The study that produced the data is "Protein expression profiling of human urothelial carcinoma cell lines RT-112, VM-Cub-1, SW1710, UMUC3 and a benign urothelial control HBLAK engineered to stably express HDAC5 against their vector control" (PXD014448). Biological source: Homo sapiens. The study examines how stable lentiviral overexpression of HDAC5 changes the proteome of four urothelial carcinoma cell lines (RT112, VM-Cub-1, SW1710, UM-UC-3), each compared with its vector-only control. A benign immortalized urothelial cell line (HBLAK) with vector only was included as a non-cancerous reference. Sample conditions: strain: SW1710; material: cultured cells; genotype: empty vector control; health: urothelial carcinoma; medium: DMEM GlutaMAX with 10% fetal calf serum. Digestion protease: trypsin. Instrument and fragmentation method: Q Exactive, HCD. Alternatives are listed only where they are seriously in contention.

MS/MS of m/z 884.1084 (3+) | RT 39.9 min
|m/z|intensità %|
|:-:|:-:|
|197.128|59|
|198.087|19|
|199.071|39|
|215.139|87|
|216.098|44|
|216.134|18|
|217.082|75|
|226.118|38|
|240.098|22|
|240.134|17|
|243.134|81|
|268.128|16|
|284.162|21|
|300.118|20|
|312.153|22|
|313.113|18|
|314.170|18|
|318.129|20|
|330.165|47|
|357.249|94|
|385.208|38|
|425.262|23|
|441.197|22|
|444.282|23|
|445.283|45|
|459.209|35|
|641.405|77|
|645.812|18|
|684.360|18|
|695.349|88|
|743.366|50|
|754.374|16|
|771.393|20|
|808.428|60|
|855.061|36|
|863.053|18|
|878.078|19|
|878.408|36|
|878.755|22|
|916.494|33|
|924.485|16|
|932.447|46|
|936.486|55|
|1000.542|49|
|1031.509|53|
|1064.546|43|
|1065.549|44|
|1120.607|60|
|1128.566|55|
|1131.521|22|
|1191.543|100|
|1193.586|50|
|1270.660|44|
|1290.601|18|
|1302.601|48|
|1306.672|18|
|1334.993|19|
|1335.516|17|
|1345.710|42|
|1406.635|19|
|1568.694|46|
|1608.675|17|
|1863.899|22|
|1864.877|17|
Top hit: IESELSKPVVYDVC(cam)DDQEIQKR - probable, 90%
Theoretical neutral mass: 2649.2956 Da | Precursor mass error: +2.9 ppm | Matched intensity: 28% | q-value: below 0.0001 | Protein: Nesprin-2 (SYNE2, Q8WXH0) | Observed mass: 2649.303 Da | Order taken from the database: I1-E2, L5-K7, P8-V10, Y11-D12, D16-R22
Annotated peaks: 1191.543 y9, 215.139 a2, 243.134 b2, 1031.509 y8, 330.165 b3, 1568.694 y12, 932.447 y15 2+, 385.208 b7-H2O 2+, 459.209 b4, 916.494 y7, 1863.899 y15, 312.153 b3-H2O, 441.197 b4-H2O, 645.812 y10 2+, 1290.601 y10